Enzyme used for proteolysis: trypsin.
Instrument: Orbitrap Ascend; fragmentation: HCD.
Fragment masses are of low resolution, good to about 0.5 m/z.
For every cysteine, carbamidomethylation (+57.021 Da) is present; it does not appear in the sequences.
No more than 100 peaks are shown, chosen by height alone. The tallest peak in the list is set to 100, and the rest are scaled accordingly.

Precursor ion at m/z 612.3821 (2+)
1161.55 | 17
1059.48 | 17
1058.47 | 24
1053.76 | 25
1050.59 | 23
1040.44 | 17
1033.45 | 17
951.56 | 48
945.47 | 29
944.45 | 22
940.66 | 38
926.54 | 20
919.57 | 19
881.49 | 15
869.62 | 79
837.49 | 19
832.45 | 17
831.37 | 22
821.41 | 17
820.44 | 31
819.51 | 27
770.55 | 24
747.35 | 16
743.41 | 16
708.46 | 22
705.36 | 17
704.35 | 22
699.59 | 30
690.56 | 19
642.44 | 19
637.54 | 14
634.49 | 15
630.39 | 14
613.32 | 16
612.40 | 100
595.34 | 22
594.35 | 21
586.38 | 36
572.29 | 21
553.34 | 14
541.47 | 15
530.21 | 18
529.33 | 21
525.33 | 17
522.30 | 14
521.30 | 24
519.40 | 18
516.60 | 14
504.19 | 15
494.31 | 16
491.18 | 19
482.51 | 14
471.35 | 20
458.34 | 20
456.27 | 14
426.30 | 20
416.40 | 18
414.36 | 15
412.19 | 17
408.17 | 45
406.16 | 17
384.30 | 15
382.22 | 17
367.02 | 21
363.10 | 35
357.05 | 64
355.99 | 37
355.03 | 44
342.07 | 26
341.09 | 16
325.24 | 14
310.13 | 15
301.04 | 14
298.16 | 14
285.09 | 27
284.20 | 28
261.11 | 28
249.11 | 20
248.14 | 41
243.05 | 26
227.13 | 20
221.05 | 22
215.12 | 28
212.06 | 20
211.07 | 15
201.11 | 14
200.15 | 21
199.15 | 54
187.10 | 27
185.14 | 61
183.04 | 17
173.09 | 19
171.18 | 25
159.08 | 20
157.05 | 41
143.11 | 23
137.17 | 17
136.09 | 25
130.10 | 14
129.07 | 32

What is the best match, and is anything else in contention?
VALAGLLGFGLGK(+8)
Probability correct: 0.99

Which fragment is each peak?
869.62 = y9+, 940.66 = y10+, 586.38 = y6+, 699.59 = y7+, 284.20 = b3+, 1053.76 = y11+, 171.18 = b2+, 143.11 = a2+, 529.33 = y5+, 212.06 = y2+, 382.22 = y4+, 412.19 = b5+, 525.33 = b6+, 384.30 = a5+, 881.49 = b10-H2O+, 325.24 = y3+

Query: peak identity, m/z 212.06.
The signal at m/z 212.06 is annotated y2+: the last 2 residues (GK), charge 1+.

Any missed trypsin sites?
No missed cleavages.